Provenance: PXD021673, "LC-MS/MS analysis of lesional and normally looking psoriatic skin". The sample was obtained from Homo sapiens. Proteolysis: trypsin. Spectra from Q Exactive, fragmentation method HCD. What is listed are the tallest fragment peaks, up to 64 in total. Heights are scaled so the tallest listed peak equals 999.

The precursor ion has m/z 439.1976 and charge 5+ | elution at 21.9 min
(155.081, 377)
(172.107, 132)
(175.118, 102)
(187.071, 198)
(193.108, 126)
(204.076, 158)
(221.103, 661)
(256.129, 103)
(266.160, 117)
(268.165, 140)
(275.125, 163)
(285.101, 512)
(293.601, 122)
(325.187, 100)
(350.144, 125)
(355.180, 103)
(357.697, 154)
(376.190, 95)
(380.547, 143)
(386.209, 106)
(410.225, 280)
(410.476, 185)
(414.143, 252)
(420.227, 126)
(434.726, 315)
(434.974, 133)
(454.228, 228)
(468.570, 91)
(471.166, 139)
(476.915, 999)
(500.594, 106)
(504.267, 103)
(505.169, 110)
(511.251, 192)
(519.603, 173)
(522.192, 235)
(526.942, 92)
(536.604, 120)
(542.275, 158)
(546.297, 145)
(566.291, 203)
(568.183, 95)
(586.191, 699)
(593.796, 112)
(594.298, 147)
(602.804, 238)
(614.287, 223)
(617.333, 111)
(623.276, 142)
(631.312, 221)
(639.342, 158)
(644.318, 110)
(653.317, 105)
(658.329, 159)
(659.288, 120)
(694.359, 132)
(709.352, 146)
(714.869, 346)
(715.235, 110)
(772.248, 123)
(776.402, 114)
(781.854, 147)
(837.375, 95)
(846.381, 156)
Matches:
1) M[Oxidation]HEGDEGPGHHHKPGLGEGTP, 0.35
Measured neutral mass: 2190.952 Da
Fragment assignments:
221.103 → b2-CH4SO
256.129 → y3-H2O
268.165 → PGL internal
285.101 → b2
293.601 → b5 2+
325.187 → PGLG internal
350.144 → b3-CH4SO
414.143 → b3
454.228 → PGLGE internal
471.166 → b4
511.251 → PGLGEG internal
522.192 → b5-CH4SO
568.183 → b5-H2O
586.191 → b5
653.317 → y13-H2O 2+
659.288 → b19 3+
709.352 → y8-H2O
715.235 → b6
772.248 → b7